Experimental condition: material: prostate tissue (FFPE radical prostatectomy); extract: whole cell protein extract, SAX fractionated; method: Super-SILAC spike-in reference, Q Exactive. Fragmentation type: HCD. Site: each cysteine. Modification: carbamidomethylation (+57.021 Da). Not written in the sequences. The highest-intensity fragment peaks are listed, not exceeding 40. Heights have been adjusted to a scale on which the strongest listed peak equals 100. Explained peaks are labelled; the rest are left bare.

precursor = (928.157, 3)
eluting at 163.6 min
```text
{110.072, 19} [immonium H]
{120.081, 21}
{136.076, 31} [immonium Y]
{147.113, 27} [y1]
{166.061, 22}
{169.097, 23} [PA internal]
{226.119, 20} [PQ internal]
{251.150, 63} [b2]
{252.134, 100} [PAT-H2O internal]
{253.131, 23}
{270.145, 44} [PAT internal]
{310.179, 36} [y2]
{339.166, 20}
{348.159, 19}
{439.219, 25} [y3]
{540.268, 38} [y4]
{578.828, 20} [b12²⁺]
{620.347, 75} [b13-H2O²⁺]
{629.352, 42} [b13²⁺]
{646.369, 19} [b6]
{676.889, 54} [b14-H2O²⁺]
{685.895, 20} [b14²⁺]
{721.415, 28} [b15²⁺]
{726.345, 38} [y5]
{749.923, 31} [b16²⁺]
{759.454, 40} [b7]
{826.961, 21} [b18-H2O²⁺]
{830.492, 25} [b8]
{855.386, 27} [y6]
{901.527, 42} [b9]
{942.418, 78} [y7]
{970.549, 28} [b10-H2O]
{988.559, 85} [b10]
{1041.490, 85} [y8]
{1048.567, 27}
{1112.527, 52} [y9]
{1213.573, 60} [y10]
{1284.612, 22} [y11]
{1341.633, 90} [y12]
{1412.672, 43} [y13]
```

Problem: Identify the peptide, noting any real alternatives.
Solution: IHPQVAIAASPATLAGATAVSEWTEYK (confidence 0.99)